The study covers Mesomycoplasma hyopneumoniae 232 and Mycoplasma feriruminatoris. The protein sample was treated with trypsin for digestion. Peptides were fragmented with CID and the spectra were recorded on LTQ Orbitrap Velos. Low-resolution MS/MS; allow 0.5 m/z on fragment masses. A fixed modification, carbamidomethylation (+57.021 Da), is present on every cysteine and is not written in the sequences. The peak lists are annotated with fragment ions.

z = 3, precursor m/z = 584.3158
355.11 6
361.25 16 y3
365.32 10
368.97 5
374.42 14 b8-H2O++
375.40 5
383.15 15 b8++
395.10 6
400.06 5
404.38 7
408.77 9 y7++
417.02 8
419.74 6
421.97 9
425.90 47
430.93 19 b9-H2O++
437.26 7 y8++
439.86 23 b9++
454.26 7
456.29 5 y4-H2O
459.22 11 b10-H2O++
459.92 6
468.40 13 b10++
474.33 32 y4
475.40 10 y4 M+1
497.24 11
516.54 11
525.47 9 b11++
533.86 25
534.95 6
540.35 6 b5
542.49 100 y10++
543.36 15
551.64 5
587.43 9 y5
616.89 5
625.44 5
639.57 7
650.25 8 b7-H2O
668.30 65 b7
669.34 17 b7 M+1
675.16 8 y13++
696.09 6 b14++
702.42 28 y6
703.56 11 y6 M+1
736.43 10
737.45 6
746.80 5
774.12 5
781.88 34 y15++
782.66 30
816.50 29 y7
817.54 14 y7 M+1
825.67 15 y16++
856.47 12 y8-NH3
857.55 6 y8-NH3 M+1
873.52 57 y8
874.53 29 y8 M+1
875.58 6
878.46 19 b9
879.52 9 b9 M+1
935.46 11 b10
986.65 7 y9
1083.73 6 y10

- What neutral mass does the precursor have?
  Subtract 1.00728 from the m/z and multiply the result by 3: 1749.926 Da.

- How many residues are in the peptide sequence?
  It has 17 residues.

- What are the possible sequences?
  TSDVHGAPLGNDILTLK
Certainty: almost certain